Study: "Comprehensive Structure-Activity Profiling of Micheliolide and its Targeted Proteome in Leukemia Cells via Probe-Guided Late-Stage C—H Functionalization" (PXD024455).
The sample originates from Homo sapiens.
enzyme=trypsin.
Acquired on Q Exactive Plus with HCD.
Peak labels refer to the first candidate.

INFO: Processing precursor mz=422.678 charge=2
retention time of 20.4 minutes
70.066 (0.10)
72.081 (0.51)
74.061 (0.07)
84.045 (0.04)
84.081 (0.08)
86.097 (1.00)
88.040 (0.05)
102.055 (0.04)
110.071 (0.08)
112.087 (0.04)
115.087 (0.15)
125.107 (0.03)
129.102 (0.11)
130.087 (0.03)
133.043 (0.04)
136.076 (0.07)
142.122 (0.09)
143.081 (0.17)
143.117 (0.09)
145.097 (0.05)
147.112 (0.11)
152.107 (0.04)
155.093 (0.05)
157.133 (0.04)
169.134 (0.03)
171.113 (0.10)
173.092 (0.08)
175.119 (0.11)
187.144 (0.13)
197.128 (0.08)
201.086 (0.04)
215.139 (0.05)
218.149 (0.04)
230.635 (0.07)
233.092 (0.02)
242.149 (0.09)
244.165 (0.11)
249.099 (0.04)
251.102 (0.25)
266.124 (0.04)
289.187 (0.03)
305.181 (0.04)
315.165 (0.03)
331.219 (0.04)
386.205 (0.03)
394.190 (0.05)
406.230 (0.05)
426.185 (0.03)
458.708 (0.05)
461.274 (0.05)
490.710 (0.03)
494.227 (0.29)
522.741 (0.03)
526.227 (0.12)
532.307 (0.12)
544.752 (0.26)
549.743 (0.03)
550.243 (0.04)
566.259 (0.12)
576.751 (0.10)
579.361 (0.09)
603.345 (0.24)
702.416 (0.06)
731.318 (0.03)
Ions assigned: 251.10 [a2]; 566.26 [y5]; 129.10 [y1-H2O]; 147.11 [y1]; 84.08 [K-NH3 immonium]; 136.08 [Y immonium]; 74.06 [T immonium]; 88.04 [a1]; 406.23 [y4]; 218.15 [y2]; 305.18 [y3]; 133.04 [C(cam) immonium]; 130.09 [y1-NH3]
Best hit: DYC[Carbamidomethyl]TSAK - probable
Modified residues: carbamidomethylation on C3; Chemical formula: C34H53N9O14S; Intensity explained: 17%; Bond coverage: 5 of 6; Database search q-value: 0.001; Organism: Homo sapiens